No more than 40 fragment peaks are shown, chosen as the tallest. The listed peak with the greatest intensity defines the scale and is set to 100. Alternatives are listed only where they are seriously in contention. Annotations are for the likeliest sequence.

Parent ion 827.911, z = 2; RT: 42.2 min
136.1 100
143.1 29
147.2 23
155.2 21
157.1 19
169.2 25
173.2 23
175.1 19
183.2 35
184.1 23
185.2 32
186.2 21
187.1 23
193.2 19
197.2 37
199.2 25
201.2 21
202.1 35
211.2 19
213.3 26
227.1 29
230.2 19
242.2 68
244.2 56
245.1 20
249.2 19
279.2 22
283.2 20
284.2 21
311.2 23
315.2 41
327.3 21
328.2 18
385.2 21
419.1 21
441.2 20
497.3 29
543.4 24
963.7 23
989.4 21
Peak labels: 147.2 -> y1 +K, 244.2 -> y2 +P, 497.3 -> y5 +GPV, 963.7 -> y9, 202.1 -> b2 +NS, 315.2 -> b3 +I, 227.1 -> y2-NH3, 185.2 -> b2-NH3, 136.1 -> imm. Y
Matches: {"NSIYDVSMTFGPVPK": "good, 90%"}
PTMs: none; Chemical formula: C75H115N17O23S; Backbone bonds with an ion: 6 of 14; Measured neutral mass: 1653.807 Da; Order taken from the database: N1-S2, Y4-V6, S7-F10, G11-V13

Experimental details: Species sampled: Apis mellifera. Conditions of this sample: material: hemocytes; extract: cell-surface tryptic shaving peptides. Protease for the digest: trypsin. MS instrument: Orbitrap Exploris 240 | fragmentation: HCD. Fragment m/z values are accurate only to about 0.5.